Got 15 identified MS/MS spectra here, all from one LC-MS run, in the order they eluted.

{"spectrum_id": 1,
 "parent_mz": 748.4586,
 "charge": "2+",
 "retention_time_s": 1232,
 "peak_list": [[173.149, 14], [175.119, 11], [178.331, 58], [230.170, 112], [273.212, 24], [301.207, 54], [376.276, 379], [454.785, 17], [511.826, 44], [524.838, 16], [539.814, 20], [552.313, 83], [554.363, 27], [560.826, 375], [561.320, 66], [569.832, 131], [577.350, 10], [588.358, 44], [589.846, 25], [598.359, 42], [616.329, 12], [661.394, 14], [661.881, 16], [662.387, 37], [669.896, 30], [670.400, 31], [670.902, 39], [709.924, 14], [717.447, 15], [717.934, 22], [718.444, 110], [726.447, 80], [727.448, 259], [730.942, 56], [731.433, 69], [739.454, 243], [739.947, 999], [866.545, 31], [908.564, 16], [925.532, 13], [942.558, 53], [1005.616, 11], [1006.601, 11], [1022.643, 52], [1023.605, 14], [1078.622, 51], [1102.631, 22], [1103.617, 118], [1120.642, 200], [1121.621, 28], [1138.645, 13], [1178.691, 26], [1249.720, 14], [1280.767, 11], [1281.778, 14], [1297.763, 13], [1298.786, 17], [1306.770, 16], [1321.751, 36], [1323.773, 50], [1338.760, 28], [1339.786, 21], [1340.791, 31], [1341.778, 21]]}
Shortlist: {"[TMT6plex]-APRPTRPDK[TMT6plex]": "85%"}
Formula: C60[13C]8H116N18[15N]2O17 | Intensity explained: 65%
Identified fragments: parent-NH3^2+ (739.95), y1 (376.28), b8^2+ (560.83), parent-H2O^2+ (739.45), b8 (1120.64), b8-NH3 (1103.62), whole tag (230.17), b8-NH3^2+ (552.31), y4-H2O (726.45), b1 (301.21), y6 (942.56), y3 (588.36), y8^2+ (598.36), b3 (554.36), y8-NH3 (1178.69), y8-NH3^2+ (589.85), a1 (273.21), b8-H2O (1102.63), b6^2+ (454.79), b6 (908.56), y6-NH3 (925.53), b7 (1005.62)

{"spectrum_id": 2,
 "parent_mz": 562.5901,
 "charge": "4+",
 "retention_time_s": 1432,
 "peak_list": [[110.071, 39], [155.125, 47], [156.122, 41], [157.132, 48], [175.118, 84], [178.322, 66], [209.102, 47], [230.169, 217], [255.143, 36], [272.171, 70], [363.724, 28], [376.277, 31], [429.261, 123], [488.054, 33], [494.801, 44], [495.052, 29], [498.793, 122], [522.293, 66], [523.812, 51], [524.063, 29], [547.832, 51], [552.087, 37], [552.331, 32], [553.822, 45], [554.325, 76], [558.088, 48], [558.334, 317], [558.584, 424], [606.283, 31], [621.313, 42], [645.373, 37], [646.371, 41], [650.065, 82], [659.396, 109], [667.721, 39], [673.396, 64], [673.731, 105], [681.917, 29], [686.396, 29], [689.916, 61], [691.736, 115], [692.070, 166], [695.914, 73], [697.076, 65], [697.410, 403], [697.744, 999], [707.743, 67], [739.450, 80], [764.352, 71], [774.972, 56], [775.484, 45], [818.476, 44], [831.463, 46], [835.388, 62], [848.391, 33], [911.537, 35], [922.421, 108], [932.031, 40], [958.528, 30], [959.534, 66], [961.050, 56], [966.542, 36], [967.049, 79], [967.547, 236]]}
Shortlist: {"[TMT6plex]-K[TMT6plex]MK[TMT6plex]EGENNK[TMT6plex]PR": "90%"}
Formula: C86[13C]16H175N23[15N]4O26S | Intensity explained: 27%
Identified fragments: parent-NH3^4+ iso1 (558.58), parent-NH3^4+ (558.33), whole tag (230.17), y5^2+ (429.26), b9^3+ (659.40), y1 (175.12), b6^2+ (695.91), y2 (272.17), y7^2+ (522.29), parent-H2O^4+ (558.09), y2-NH3 (255.14), y4-NH3^2+ (363.72)

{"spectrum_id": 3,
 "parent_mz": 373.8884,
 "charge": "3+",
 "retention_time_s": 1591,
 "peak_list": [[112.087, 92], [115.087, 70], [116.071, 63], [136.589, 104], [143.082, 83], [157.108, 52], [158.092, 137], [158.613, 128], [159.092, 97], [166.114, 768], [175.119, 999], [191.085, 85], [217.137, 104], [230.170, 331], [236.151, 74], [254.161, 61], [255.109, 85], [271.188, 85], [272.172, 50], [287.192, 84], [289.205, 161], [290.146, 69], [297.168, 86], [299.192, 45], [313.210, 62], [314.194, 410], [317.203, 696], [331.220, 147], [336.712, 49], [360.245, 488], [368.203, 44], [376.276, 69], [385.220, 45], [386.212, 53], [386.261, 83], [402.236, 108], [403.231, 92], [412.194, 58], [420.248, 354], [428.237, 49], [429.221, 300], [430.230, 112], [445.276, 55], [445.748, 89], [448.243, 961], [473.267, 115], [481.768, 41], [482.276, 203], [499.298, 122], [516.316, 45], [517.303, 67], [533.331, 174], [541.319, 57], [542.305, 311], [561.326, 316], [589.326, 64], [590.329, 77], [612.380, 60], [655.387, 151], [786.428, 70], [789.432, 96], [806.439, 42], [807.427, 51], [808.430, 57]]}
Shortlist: {"[TMT6plex]-SMIIDRR": "99%"}
Formula: C44[13C]4H87N14[15N]O13S | Intensity explained: 67%
Identified fragments: y1 (175.12), b2 (448.24), y2^2+ (166.11), b1 (317.20), y2-NH3 (314.19), a2 (420.25), whole tag (230.17), b3 (561.33), y4-NH3 (542.31), y3-NH3 (429.22), a3 (533.33), a1 (289.21), y5-NH3 (655.39), y2 (331.22), y1-NH3 (158.09), b2-H2O (430.23), b5 (789.43), R-NH3 immonium (112.09), y6-NH3 (786.43), y2-H2O (313.21), y4-H2O (541.32), y1-H2O (157.11), y3-H2O (428.24), y5^2+ (336.71), internal IDR (385.22)

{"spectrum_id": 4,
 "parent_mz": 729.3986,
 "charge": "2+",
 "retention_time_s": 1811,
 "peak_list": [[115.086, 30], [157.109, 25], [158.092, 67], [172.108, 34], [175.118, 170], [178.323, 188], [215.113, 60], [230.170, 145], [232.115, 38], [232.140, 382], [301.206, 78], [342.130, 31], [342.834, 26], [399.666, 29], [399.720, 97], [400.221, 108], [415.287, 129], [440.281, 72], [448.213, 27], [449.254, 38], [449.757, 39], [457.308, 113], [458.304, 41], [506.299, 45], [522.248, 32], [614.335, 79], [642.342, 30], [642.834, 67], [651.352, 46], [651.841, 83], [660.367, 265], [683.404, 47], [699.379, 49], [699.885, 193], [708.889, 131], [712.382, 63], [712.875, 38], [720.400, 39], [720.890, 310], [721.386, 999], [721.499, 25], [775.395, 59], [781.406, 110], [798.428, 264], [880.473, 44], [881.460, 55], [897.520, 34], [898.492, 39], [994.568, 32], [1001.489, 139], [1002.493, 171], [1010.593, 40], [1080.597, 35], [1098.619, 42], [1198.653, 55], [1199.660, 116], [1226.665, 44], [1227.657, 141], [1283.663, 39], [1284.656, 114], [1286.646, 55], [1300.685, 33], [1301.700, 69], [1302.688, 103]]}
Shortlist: {"[TMT6plex]-ARPEDVISEGR": "99%"}
Formula: C58[13C]4H105N18[15N]O21 | Intensity explained: 47%
Identified fragments: y2 (232.14), parent-NH3^2+ (720.89), y6 (660.37), b5 (798.43), y9 iso1 (1002.49), y1 (175.12), whole tag (230.17), y9 (1001.49), b2 (457.31), b5-NH3 (781.41), b5^2+ (399.72), b1 (301.21), b2-NH3 (440.28), y1-NH3 (158.09), y2-NH3 (215.11), y7 (775.40), b4 (683.40), b9 (1226.67), b6-NH3 (880.47), b7 (1010.59), b10 (1283.66), b6^2+ iso1 (449.76), parent-H2O^2+ (720.40), b6^2+ (449.25), b8-NH3 (1080.60), internal PED (342.13), b10^2+ (642.34), y4 (448.21), y1-H2O (157.11)

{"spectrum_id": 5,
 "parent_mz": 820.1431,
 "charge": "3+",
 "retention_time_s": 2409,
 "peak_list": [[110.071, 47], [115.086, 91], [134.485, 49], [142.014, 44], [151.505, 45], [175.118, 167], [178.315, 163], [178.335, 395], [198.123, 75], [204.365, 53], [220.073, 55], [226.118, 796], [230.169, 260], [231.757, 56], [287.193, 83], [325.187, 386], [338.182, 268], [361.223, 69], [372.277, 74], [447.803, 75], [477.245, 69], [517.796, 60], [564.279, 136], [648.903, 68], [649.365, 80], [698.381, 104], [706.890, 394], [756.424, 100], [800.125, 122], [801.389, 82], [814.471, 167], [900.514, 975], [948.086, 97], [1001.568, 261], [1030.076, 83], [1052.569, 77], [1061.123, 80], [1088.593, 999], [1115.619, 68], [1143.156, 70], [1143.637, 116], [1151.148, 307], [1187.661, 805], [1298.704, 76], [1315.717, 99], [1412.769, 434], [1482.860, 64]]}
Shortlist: {"[TMT6plex]-GIHK[TMT6plex]NTWELK[TMT6plex]PEYR": "90%"}
Formula: C105[13C]12H183N26[15N]3O28 | Intensity explained: 17%
Identified fragments: y2 (338.18), whole tag (230.17), parent-NH3^3+ (814.47), y1 (175.12), y4 (564.28), b10^2+ (948.09), y12^2+ (1030.08), b1 (287.19), b12^2+ (1061.12), b4^2+ (447.80), a2 (372.28), H immonium (110.07)

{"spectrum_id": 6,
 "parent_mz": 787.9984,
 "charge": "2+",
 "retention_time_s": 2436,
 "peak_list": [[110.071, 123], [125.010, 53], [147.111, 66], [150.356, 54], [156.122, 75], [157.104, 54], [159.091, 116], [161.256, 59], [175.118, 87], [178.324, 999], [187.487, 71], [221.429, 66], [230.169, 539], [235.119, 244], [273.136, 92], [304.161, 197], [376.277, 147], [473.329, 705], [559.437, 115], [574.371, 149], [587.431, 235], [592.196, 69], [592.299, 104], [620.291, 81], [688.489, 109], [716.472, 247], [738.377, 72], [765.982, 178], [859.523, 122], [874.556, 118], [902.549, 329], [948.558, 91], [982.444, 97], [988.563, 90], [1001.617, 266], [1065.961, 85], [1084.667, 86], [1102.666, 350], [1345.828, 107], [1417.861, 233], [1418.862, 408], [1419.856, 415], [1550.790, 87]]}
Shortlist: {"[TMT6plex]-K[TMT6plex]EWVTPK[TMT6plex]": "99%"}
Formula: C66[13C]12H126N13[15N]3O17 | Intensity explained: 45%
Identified fragments: y2 (473.33), whole tag (230.17), b5 (1102.67), b3 (902.55), b4 (1001.62), b2 (716.47), b1 (587.43), y3 (574.37), y1 (376.28), y5 (859.52), a3 (874.56), W immonium (159.09), a1 (559.44), y6 (988.56), b5-H2O (1084.67)

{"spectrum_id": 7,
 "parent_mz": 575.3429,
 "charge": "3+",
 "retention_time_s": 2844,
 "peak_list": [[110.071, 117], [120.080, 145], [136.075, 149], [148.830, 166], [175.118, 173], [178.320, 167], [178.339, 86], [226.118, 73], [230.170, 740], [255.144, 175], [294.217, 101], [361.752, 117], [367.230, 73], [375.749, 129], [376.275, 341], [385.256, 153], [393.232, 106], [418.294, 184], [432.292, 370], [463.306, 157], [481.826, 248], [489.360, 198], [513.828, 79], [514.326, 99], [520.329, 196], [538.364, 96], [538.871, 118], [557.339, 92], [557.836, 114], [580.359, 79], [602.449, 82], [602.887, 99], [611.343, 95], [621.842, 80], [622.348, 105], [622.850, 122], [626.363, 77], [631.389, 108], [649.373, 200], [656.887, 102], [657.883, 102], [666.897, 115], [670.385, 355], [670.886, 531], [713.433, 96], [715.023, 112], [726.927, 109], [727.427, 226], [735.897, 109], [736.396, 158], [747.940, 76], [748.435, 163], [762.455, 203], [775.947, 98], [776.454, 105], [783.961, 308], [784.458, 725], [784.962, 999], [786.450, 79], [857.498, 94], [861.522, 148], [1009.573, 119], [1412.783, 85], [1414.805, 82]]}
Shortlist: {"[TMT6plex]-YIYK[TMT6plex]SPELPR": "90%"}
Formula: C76[13C]8H132N16[15N]2O20 | Intensity explained: 27%
Identified fragments: whole tag (230.17), b7^2+ iso1 (670.89), b7^2+ (670.39), y2-NH3 (255.14), y1 (175.12), y3 (385.26), Y immonium (136.08), b5^2+ iso1 (557.84), b8^2+ (726.93), b1 (393.23), y9-NH3^2+ (657.88), b4^2+ iso1 (514.33), y5 (611.34), b5^2+ (557.34), b4^2+ (513.83)

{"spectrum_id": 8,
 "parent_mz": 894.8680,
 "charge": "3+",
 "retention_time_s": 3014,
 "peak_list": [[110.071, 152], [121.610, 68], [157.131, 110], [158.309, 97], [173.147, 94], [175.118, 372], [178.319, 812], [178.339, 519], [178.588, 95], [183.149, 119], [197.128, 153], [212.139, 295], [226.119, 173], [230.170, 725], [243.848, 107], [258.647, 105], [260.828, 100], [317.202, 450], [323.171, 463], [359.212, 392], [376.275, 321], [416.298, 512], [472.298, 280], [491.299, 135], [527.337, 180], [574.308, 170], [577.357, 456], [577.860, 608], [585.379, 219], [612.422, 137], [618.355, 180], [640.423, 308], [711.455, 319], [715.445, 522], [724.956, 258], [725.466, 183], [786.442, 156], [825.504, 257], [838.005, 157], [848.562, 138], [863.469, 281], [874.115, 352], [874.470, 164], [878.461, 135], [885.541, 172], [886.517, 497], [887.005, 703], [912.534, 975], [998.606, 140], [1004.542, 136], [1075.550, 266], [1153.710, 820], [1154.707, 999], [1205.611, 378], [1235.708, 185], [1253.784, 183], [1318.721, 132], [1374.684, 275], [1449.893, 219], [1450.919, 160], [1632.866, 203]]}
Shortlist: {"[TMT6plex]-SPLLAGGSPPQPVVPAHK[TMT6plex]DK[TMT6plex]": "99%"}
Formula: C114[13C]12H207N28[15N]3O32 | Intensity explained: 41%
Identified fragments: y6 iso1 (1154.71), b8 (912.53), y6 (1153.71), whole tag (230.17), y6^2+ iso1 (577.86), internal PPQ (323.17), y6^2+ (577.36), b1 (317.20), y1 (376.28), b5 (711.46), b4 (640.42), y9^2+ (724.96), b7 (825.50), b3 (527.34), H immonium (110.07), y3 (848.56), y2 (491.30)

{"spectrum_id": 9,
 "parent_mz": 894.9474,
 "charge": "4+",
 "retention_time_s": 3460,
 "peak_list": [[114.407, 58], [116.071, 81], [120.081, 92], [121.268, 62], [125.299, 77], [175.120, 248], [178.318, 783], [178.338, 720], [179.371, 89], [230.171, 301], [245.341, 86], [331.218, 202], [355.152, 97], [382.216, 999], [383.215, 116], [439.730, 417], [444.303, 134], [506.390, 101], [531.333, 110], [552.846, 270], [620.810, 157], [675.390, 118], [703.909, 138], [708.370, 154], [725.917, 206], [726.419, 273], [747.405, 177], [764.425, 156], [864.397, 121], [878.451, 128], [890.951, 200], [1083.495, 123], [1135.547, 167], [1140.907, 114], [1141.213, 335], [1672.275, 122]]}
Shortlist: {"[TMT6plex]-TISSEK[TMT6plex]ASSTPSSETQEEFVDDFRVGER": "90%"}
Formula: C146[13C]8H244N38[15N]2O57 | Intensity explained: 48%
Identified fragments: y6^2+ (382.22), y7^2+ (439.73), whole tag (230.17), b10^2+ iso1 (726.42), b6^2+ (552.85), y1 (175.12), b10^2+ (725.92), b1 (331.22), b5 (747.41), b2 (444.30), y7 (878.45), b9^2+ (675.39), b3 (531.33), F immonium (120.08)

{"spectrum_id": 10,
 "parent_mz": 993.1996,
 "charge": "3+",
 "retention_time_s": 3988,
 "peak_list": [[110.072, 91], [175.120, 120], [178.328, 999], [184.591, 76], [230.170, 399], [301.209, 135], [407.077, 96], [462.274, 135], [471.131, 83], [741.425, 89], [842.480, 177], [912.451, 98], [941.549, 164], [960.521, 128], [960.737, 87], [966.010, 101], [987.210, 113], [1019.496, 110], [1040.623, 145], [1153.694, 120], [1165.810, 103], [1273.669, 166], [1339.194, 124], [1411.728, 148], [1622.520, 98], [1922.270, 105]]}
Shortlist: {"[TMT6plex]-APTIETVVLYTGETPSEQDQGK[TMT6plex]R": "90%"}
Formula: C124[13C]8H215N31[15N]2O44 | Intensity explained: 42%
Identified fragments: whole tag (230.17), b6 (842.48), y9 (1273.67), b7 (941.55), b8 (1040.62), b1 (301.21), y22^2+ (1339.19), y1 (175.12), b9 (1153.69), parent-H2O^3+ (987.21), b5 (741.43)

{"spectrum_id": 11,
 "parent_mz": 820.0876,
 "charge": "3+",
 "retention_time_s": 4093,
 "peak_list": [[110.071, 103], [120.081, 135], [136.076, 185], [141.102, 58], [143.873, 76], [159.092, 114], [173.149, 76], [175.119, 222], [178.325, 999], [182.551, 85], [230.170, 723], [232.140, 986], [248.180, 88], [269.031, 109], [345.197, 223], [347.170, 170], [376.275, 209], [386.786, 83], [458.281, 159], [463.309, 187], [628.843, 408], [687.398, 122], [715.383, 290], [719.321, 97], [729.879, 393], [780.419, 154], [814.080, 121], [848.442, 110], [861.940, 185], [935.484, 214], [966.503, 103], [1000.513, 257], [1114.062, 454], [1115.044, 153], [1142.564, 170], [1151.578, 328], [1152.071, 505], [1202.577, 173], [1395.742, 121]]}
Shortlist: {"[TMT6plex]-DLQELGDSDK[TMT6plex]YFIEDGR": "99%"}
Formula: C102[13C]8H170N24[15N]2O37 | Intensity explained: 58%
Identified fragments: y2 (232.14), whole tag (230.17), b15^2+ (1114.06), y8^2+ (628.84), y10^2+ (729.88), b4 (715.38), b7 (1000.51), b1 (345.20), y1 (175.12), b12^2+ (935.48), Y immonium (136.08), b9 (1202.58), y3 (347.17), b16^2+ (1142.56), b2 (458.28), b10^2+ (780.42), F immonium (120.08), parent-H2O^3+ (814.08)

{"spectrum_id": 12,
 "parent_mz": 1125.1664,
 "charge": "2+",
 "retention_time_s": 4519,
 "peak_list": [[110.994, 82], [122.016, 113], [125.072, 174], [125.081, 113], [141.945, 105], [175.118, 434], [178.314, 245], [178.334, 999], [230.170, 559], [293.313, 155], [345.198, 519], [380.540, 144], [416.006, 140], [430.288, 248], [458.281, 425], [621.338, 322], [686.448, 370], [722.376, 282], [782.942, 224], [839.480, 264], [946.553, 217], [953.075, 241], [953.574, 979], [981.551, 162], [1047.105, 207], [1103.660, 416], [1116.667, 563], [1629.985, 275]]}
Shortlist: {"[TMT6plex]-DLYTQQK[TMT6plex]VEILTALR": "90%"}
Formula: C96[13C]8H175N23[15N]2O29 | Intensity explained: 43%
Identified fragments: parent-NH3^2+ (1116.67), whole tag (230.17), b1 (345.20), y1 (175.12), b2 (458.28), y6 (686.45), b3 (621.34), a2 (430.29), y14^2+ (953.08), b13^2+ (981.55)

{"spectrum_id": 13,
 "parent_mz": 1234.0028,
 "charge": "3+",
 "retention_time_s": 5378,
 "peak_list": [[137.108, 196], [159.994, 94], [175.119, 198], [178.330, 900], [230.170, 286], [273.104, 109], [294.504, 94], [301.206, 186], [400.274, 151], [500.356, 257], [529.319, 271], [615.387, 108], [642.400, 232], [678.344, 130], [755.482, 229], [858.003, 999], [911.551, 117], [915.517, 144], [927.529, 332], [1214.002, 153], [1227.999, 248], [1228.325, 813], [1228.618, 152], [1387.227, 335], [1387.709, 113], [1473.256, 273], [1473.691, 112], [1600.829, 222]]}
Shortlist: {"[TMT6plex]-AVELLGDIVQNC[Carbamidomethyl]SLEDSQIEK[TMT6plex]ERDVILR": "90%"}
Formula: C153[13C]8H273N41[15N]2O53S | Intensity explained: 71%
Identified fragments: y12^2+ (858.00), parent-NH3^3+ (1228.33), y21^2+ (1387.23), b7 (927.53), whole tag (230.17), y23^2+ (1473.26), b3 (529.32), y4 (500.36), parent-H2O^3+ (1228.00), b4 (642.40), b5 (755.48), b24^2+ (1600.83), y1 (175.12), b1 (301.21), b2 (400.27), y13^2+ (915.52), y5 (615.39)

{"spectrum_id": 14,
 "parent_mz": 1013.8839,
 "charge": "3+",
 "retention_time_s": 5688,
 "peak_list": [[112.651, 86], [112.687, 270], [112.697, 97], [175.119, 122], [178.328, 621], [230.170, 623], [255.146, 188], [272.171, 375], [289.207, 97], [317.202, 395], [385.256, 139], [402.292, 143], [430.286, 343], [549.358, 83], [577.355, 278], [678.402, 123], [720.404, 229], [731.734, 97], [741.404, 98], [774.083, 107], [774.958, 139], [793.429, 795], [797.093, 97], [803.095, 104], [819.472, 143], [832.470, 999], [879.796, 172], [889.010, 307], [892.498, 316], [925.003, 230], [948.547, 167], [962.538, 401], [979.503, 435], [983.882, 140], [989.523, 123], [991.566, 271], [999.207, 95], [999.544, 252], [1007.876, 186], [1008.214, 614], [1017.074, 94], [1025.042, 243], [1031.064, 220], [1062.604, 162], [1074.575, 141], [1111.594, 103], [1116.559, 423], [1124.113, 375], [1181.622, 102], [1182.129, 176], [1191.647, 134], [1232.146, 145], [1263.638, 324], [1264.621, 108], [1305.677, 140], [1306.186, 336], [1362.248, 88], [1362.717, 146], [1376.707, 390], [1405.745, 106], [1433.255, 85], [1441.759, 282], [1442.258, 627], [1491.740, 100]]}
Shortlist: {"[TMT6plex]-SLFTDVVAEK[TMT6plex]DLFHC[Carbamidomethyl]VSFTLPR": "99%"}
Formula: C134[13C]8H221N31[15N]2O38S | Intensity explained: 73%
Identified fragments: b11^2+ (832.47), b5 (793.43), whole tag (230.17), parent-NH3^3+ (1008.21), y8 (979.50), y9 (1116.56), b13^2+ (962.54), b1 (317.20), y11 (1376.71), y2 (272.17), y17^2+ (1124.11), b2 (430.29), y20^2+ iso1 (1306.19), y10 (1263.64), b6 (892.50), b12^2+ (889.01), b3 (577.36), b7 (991.57), y15^2+ (1025.04), y13^2+ (925.00), y6 (720.40), y2-NH3 (255.15), parent-H2O^3+ (1007.88), y18^2+ iso1 (1182.13), b8 (1062.60), y19^2+ (1232.15), y7 (819.47), a2 (402.29), y16^2+ (1074.58), y20^2+ (1305.68), y3 (385.26), b10^2+ (774.96), b9 (1191.65), b4 (678.40), y14^2+ (989.52), y1 (175.12), y18^2+ (1181.62), y12 (1491.74), a1 (289.21), b21^2+ (1433.26), a3 (549.36)

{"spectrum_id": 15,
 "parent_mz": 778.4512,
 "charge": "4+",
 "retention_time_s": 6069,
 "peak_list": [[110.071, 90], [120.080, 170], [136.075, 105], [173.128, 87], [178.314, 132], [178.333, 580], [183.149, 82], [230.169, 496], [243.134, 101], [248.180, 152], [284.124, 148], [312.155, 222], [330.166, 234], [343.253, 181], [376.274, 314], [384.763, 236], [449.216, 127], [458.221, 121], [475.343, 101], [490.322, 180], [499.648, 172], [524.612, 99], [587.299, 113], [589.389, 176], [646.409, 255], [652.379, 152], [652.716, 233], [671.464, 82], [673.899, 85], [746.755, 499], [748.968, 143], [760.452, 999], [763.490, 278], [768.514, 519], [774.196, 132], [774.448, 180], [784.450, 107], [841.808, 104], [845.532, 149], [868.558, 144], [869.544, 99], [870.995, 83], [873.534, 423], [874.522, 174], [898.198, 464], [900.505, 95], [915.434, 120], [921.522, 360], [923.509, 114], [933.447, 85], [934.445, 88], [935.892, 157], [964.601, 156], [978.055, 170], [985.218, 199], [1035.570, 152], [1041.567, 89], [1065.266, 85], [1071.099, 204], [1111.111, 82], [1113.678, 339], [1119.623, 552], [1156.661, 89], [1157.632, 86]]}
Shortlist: {"[TMT6plex]-LFVGNLPADITEDEFK[TMT6plex]RLFAK[TMT6plex]": "99%"}
Formula: C137[13C]12H235N30[15N]3O38 | Intensity explained: 56%
Identified fragments: b5 (760.45), y15^2+ (1119.62), y15^3+ (746.76), whole tag (230.17), b6 (873.53), y11^2+ (921.52), y1 (376.27), b4 (646.41), internal DIT (330.17), y12^3+ iso1 (652.72), internal DIT-H2O (312.16), y14^2+ (1071.10), b1 (343.25), parent-NH3^4+ iso1 (774.45), b2 (490.32), b3 (589.39), y8^3+ (499.65), F immonium (120.08), y12^2+ (978.06), y12^3+ (652.38), y13^2+ (1035.57), internal PAD (284.12), y8^2+ (748.97), parent-NH3^4+ (774.20), y20^3+ (923.51), y16^3+ (784.45), b9 (1156.66), y10^2+ (871.00), y15-NH3^2+ (1111.11)

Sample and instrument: organism=Homo sapiens. The study tests whether reduced nicotinamide mononucleotide (NMNH) raises NAD+ and NADH more strongly than NMN and how it affects glycolysis, the TCA cycle and cell growth. Proteomics of human cultured cells treated with NMNH or control used TMT sixplex labelling, so each run holds a mix of conditions, apparently split into HPLC fractions. Recorded for this sample: material: cultured cells. The digesting enzyme was trypsin. The instrument was Orbitrap Fusion Lumos, and the fragmentation method was HCD.